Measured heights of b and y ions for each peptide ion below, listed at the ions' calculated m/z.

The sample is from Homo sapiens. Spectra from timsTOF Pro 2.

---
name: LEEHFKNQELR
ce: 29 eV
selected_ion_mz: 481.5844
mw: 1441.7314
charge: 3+
mz_values: [288.203, 394.225, 536.288, 545.304, 600.810, 656.304, 659.347, 665.331, 784.399, 787.442, 934.510]
intensity_values: [68, 100, 62, 73, 76, 84, 69, 99, 62, 56, 27]
annotation: ["y2", "y6^2", "y8^2", "y4", "y9^2", "b5", "y5", "y10^2", "b6", "y6", "y7"]

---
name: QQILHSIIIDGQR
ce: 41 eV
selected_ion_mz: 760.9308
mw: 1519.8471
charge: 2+
mz_values: [257.124, 360.199, 483.293, 620.352, 701.394, 707.383, 814.478, 820.468, 901.510, 933.552, 1038.569, 1046.636, 1151.653, 1161.663, 1264.737]
intensity_values: [54, 48, 63, 46, 35, 46, 31, 37, 100, 52, 85, 38, 42, 40, 68]
annotation: ["b2", "y3", "b4", "b5", "y6", "b6", "y7", "b7", "y8", "b8", "y9", "b9", "y10", "b10", "y11"]

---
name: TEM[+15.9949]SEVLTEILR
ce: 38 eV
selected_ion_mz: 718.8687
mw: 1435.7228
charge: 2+
mz_values: [288.203, 378.133, 401.287, 465.165, 530.330, 594.208, 631.377, 693.276, 744.461, 806.360, 843.530, 907.408, 972.572, 1059.604, 1149.534, 1206.640, 1335.682]
intensity_values: [17, 30, 36, 22, 23, 26, 66, 17, 18, 22, 100, 23, 54, 41, 38, 41, 15]
annotation: ["y2", "b3", "y3", "b4", "y4", "b5", "y5", "b6", "y6", "b7", "y7", "b8", "y8", "y9", "b10", "y10", "y11"]

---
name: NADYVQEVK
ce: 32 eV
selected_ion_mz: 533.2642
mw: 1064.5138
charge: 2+
mz_values: [246.181, 301.114, 375.224, 464.178, 503.282, 563.246, 602.351, 691.305, 765.414, 880.441, 951.478]
intensity_values: [33, 43, 83, 27, 59, 8, 35, 21, 43, 100, 49]
annotation: ["y2", "b3", "y3", "b4", "y4", "b5", "y5", "b6", "y6", "y7", "y8"]

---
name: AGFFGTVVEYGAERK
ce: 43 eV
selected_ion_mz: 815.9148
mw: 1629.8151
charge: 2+
mz_values: [276.134, 503.294, 560.315, 581.272, 680.340, 723.378, 852.421, 951.489, 1050.558, 1151.605, 1208.627]
intensity_values: [100, 64, 66, 64, 65, 51, 57, 38, 48, 42, 58]
annotation: ["b3", "y4", "y5", "b6", "b7", "y6", "y7", "y8", "y9", "y10", "y11"]

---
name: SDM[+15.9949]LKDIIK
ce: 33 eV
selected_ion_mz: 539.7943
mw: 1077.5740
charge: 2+
mz_values: [350.102, 373.281, 463.186, 488.308, 591.281, 616.403, 706.308, 729.487, 819.392, 876.522, 932.476]
intensity_values: [63, 100, 73, 50, 73, 37, 46, 67, 44, 18, 52]
annotation: ["b3", "y3", "b4", "y4", "b5", "y5", "b6", "y6", "b7", "y7", "b8"]

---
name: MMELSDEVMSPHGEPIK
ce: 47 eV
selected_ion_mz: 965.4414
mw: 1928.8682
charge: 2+
mz_values: [357.250, 392.131, 505.215, 543.314, 592.247, 707.274, 777.425, 836.316, 864.457, 935.385, 995.498, 1066.425, 1153.457, 1223.609, 1387.569, 1425.668]
intensity_values: [68, 71, 46, 100, 40, 42, 39, 68, 39, 44, 8, 38, 32, 37, 39, 32]
annotation: ["y3", "b3", "b4", "y5", "b5", "b6", "y7", "b7", "y8", "b8", "y9", "b9", "b10", "y11", "b12", "y13"]

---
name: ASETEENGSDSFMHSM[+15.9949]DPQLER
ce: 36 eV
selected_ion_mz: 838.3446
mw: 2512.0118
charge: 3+
mz_values: [288.119, 389.167, 417.246, 518.209, 642.357, 647.252, 747.329, 761.295, 761.791, 804.843, 848.359, 876.869, 933.891, 998.412, 1062.933, 1113.457, 1493.651]
intensity_values: [74, 53, 55, 67, 45, 63, 81, 61, 90, 64, 64, 77, 74, 46, 100, 77, 34]
annotation: ["b3", "b4", "y3", "b5", "y5", "b6", "y12^2", "b7", "b14^2", "y13^2", "y14^2", "y15^2", "y16^2", "y17^2", "y18^2", "y19^2", "y12"]

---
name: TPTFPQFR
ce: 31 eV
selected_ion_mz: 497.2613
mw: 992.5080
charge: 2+
mz_values: [300.155, 450.246, 547.299, 694.367, 795.415, 892.468]
intensity_values: [48, 44, 100, 45, 63, 40]
annotation: ["b3", "y3", "y4", "y5", "y6", "y7"]

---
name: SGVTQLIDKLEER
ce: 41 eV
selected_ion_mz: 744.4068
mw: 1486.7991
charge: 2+
mz_values: [304.162, 433.204, 473.235, 546.288, 586.320, 674.383, 699.404, 789.410, 814.430, 902.494, 1015.578, 1143.637, 1184.652, 1244.684]
intensity_values: [61, 67, 54, 60, 89, 22, 85, 76, 84, 100, 41, 38, 59, 33]
annotation: ["y2", "y3", "b5", "y4", "b6", "y5", "b7", "y6", "b8", "y7", "y8", "y9", "b11", "y10"]

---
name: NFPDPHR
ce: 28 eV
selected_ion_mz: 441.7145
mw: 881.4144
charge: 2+
mz_values: [262.119, 312.178, 409.231, 524.258, 621.310, 768.379]
intensity_values: [44, 28, 60, 16, 100, 43]
annotation: ["b2", "y2", "y3", "y4", "y5", "y6"]

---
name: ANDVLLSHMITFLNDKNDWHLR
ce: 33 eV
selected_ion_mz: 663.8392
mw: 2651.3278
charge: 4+
mz_values: [301.114, 400.183, 513.267, 611.341, 655.834, 729.368, 840.411, 901.954, 970.483, 981.482, 1013.999, 1195.614]
intensity_values: [38, 35, 44, 30, 35, 32, 100, 37, 47, 28, 26, 31]
annotation: ["b3", "b4", "b5", "y4", "y10^2", "y11^2", "y6", "y14^2", "y15^2", "b9", "y16^2", "b11"]

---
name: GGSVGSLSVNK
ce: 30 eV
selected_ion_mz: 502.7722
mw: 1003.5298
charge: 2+
mz_values: [202.082, 261.156, 301.151, 358.172, 360.224, 447.256, 558.288, 560.340, 647.372, 704.394, 803.462, 858.432, 890.494]
intensity_values: [13, 56, 20, 18, 21, 25, 16, 15, 18, 100, 35, 25, 13]
annotation: ["b3", "y2", "b4", "b5", "y3", "y4", "b7", "y5", "y6", "y7", "y8", "b10", "y9"]